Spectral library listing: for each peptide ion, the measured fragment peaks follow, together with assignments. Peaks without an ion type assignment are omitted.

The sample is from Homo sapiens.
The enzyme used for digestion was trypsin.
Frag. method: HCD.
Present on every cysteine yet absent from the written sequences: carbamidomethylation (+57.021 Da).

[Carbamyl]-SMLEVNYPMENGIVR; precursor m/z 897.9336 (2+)
mass=102.056, height=4 "imm E"
mass=104.053, height=21 "imm M"
mass=136.076, height=12 "imm Y"
mass=175.119, height=10 "y1"
mass=214.118, height=4 "VN internal"
mass=215.139, height=4 "LE-28 internal"
mass=217.136, height=5 "ML-28 internal"
mass=243.134, height=23 "LE internal"
mass=244.075, height=44 "b2-18"
mass=245.133, height=4 "ML internal"
mass=262.086, height=24 "b2"
mass=274.187, height=5 "y2"
mass=325.152, height=3 "EVN-18 internal"
mass=343.162, height=3 "EVN internal"
mass=347.175, height=7 "a3"
mass=374.174, height=11 "MLE internal"
mass=375.170, height=55 "b3"
mass=444.290, height=4 "y4"
mass=504.213, height=51 "b4"
mass=558.337, height=10 "y5"
mass=603.278, height=12 "b5"
mass=687.381, height=4 "y6"
mass=818.423, height=5 "y7"
mass=863.367, height=3 "b7-17"
mass=880.384, height=12 "b7"
mass=915.472, height=100 "y8"
mass=1078.536, height=28 "y9"
mass=1175.560, height=8 "y10-17"
mass=1192.578, height=47 "y10"
mass=1274.622, height=5 "y11-17"
mass=1291.646, height=24 "y11"
mass=1403.667, height=5 "y12-17"
mass=1420.687, height=14 "y12"
Estimated probability: 99%

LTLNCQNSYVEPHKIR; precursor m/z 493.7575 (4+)
mass=101.071, height=11 "imm Q"
mass=102.055, height=10 "imm E"
mass=110.072, height=14 "imm H"
mass=133.044, height=18 "imm C(cam)"
mass=136.076, height=47 "imm Y"
mass=175.120, height=18 "y1"
mass=187.144, height=63 "a2"
mass=197.129, height=31 "b2-18"
mass=201.124, height=20 "VE-28 internal"
mass=215.139, height=78 "b2"
mass=223.108, height=19 "SY-28 internal"
mass=228.134, height=13 "LN internal"
mass=229.118, height=9 "VE internal"
mass=235.121, height=5 "PH internal"
mass=235.144, height=10 "YV-28 internal"
mass=251.103, height=16 "SY internal"
mass=263.141, height=4 "YV internal"
mass=275.082, height=10 "NC internal"
mass=277.181, height=17 "y4^2"
mass=288.203, height=14 "y2"
mass=289.096, height=5 "CQ internal"
mass=310.212, height=17 "b3-18"
mass=325.709, height=72 "y5^2"
mass=365.146, height=6 "NSY internal"
mass=381.224, height=31 "y6-18^2"
mass=390.229, height=5 "y6^2"
mass=416.299, height=13 "y3"
mass=439.765, height=37 "y7^2"
mass=442.267, height=14 "b4"
mass=521.297, height=35 "y8^2"
mass=553.354, height=10 "y4"
mass=564.811, height=38 "y9^2"
mass=613.321, height=28 "y10-17^2"
mass=621.836, height=19 "y10^2"
mass=650.410, height=100 "y5"
mass=677.354, height=11 "y11-17^2"
mass=779.453, height=36 "y6"
mass=814.388, height=6 "y13-17^2"
mass=878.525, height=21 "y7"
Estimated probability: 99%

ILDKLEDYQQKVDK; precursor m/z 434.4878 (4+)
mass=101.071, height=12 "imm Q"
mass=129.102, height=100 "y1-18"
mass=130.087, height=23 "y1-17"
mass=136.076, height=55 "imm Y"
mass=147.113, height=28 "y1"
mass=199.180, height=36 "a2"
mass=201.123, height=11 "LD-28 internal"
mass=229.119, height=8 "LD internal"
mass=244.129, height=19 "y2-18"
mass=262.140, height=25 "y2"
mass=357.214, height=11 "LDK internal"
mass=361.207, height=17 "y3"
mass=454.745, height=25 "y7^2"
mass=465.249, height=15 "y11^3"
mass=465.584, height=16 "y11^3 iso1"
mass=470.297, height=8 "b4"
mass=486.256, height=7 "DKLE internal"
mass=489.307, height=14 "y4"
mass=503.590, height=26 "y12^3"
mass=512.257, height=12 "y8^2"
mass=541.286, height=34 "y13^3"
mass=541.621, height=37 "y13^3 iso1"
mass=567.774, height=8 "y9-18^2"
mass=576.779, height=19 "y9^2"
mass=599.351, height=12 "y5-18"
mass=600.341, height=15 "y5-17"
mass=617.365, height=17 "y5"
mass=624.814, height=8 "y10-17^2"
mass=633.322, height=35 "y10^2"
mass=688.857, height=4 "y11-17^2"
mass=697.371, height=16 "y11^2"
mass=728.401, height=11 "y6-17"
mass=745.419, height=7 "y6"
mass=754.886, height=23 "y12^2"
mass=908.480, height=9 "y7"
mass=1023.503, height=10 "y8"
Estimated probability: 99%